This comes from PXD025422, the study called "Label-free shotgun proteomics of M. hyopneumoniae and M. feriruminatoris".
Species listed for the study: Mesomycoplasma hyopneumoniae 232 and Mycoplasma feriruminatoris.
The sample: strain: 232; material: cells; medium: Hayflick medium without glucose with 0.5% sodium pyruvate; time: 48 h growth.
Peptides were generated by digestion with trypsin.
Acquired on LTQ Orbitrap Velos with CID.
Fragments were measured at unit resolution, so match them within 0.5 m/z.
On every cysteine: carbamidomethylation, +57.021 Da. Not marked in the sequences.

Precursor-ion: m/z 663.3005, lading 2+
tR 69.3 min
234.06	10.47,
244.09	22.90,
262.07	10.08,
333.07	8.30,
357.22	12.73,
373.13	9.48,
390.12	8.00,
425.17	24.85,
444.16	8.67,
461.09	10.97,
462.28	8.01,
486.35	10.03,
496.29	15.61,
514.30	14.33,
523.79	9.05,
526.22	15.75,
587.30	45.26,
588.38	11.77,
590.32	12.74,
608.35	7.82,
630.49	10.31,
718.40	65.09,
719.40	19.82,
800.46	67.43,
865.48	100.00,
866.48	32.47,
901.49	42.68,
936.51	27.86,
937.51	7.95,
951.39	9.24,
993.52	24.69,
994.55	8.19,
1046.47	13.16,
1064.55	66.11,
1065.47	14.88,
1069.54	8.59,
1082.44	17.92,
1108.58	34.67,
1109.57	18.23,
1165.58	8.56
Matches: {"CGN(+0.98)GAFMTELPK": "high"}
Modified residues: deamidation on N3 | Molecular formula: C56H88N14O19S2 | Monoisotopic mass: 1324.5792 Da | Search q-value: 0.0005 | Protein match: Pyrimidine-nucleoside phosphorylase (deoA, Q601A4) | Protein's organism: Mesomycoplasma hyopneumoniae | Observed mass: 1324.586 Da | Order not fixed by the main ion series: P11-K12
Fragment annotation: 244.09 y2+, 333.07 b3+, 357.22 y3+, 373.13 b4-NH3+, 390.12 b4+, 444.16 b5-NH3+, 461.09 b5+, 486.35 y4+, 587.30 y5+, 588.38 y5+ isotope, 608.35 b6+, 718.40 y6+, 719.40 y6+ isotope, 865.48 y7+, 866.48 y7+ isotope, 936.51 y8+, 937.51 y8+ isotope, 951.39 b9-H2O+, 993.52 y9+, 994.55 y9+ isotope, 1082.44 b10+, 1108.58 y10+, 1109.57 y10+ isotope, 1165.58 y11+